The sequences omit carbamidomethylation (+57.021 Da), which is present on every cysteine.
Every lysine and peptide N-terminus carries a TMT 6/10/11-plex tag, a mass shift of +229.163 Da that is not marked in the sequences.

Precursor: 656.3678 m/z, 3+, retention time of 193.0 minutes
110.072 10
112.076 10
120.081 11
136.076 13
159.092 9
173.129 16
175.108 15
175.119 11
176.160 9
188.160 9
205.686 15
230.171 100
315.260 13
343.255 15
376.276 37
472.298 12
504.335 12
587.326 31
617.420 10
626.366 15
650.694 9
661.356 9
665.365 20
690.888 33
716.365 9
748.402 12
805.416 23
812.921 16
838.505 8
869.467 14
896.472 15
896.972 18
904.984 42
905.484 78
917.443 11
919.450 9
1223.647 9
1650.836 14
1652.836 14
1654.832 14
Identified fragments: no ion series assigned
Rank 1: no reliable match
Observed mass: 1966.082 Da

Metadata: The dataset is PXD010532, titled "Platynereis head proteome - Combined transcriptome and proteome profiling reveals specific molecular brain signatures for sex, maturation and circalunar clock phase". The sample derives from Platynereis dumerilii. Pools of 6 heads; protein recovered from RNA-column flow-through, acetone precipitation, FASP trypsin digestion, TMT sixplex labelling, multiplexed; nano-RSLC C18 4 h gradient on Q Exactive Orbitrap, data-dependent acquisition. The sample: material: head; time: immature; mixed in run: new moon and free-running full moon, immature heads. The proteins had been digested by trypsin. Instrument and fragmentation method: Q Exactive, HCD.